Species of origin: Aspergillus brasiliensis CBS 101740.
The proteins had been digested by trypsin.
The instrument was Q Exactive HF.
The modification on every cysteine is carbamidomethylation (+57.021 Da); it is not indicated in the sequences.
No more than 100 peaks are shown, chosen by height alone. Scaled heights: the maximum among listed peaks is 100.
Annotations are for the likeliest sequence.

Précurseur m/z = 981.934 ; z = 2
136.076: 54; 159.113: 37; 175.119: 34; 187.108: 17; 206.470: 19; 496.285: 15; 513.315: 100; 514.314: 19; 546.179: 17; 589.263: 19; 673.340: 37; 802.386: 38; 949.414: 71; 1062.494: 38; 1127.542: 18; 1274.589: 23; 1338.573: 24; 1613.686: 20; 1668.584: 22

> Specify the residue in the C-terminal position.
Arginine (R).

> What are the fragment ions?
Y immonium = 136.076, a2 = 159.113, y1 = 175.119, b2 = 187.108, y4-NH3 = 496.285, y4 = 513.315, y4 13C = 514.314, y5 = 673.340, y6 = 802.386, y7 = 949.414, y8 = 1062.494, y9-CH4SO = 1127.542, y10 = 1338.573, y13 = 1613.686

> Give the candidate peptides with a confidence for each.
SVYSSTM[Oxidation]ELM[Oxidation]ECPQIR
Estimated probability: 99%
Competing matches: none found

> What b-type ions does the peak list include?
b2.

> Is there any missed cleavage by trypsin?
The peptide contains none.